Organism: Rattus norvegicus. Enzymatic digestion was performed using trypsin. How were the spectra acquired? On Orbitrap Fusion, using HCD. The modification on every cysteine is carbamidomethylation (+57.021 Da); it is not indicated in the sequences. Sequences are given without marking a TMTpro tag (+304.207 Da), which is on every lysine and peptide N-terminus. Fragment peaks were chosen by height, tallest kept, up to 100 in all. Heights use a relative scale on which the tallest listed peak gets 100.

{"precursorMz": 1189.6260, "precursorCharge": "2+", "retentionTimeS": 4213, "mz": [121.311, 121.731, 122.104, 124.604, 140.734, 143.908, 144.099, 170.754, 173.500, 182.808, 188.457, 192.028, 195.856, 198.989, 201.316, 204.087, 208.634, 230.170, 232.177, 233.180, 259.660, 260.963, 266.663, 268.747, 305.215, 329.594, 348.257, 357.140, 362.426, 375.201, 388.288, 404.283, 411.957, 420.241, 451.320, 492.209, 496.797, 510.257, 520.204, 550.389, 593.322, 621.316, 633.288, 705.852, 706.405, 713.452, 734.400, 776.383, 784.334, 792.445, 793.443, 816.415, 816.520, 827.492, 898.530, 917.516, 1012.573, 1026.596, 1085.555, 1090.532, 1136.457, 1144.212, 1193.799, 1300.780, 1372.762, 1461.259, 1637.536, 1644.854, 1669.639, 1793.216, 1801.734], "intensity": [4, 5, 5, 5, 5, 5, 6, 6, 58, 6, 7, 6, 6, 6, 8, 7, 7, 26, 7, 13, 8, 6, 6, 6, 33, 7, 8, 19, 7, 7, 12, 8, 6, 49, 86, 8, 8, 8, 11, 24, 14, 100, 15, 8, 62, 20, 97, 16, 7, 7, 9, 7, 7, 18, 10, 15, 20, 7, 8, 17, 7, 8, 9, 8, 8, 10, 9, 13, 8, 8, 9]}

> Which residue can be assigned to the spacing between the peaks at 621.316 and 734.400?
That is a gap of 113.084, so it matches leucine or isoleucine (L/I) (residue mass 113.084).

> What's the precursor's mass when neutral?
2377.237 Da, the result of (m/z minus 1.00728) times 2.

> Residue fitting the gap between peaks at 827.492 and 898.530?
Gap of 71.038 observed, consistent with residue mass 71.037 for alanine (A).

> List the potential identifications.
DSNIPGSDYINANYVK
Certainty: 0.99
Could also be: n/a

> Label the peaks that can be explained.
y(1)	451.320
y(2)	550.389
y(3)	713.452
y(4)	827.492
y(5)	898.530
y(6)	1012.573
y(12)	1644.854
b(1)	420.241
b(3)	621.316
b(4)	734.400
b(8)	1090.532
a(3)	593.322
a(4)	706.405
int PGSD	357.140
int PGSDY	520.204
int PGSDYI	633.288
intact tag	305.215

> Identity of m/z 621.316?
m/z: 621.316 | Ion: b(3) | Description: the first 3 residues (DSN), charge 1+

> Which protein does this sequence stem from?
Tyrosine-protein phosphatase non-receptor type 6 (Ptpn6, P81718), residues 295 to 310 (other genes whose proteins hold it: 1).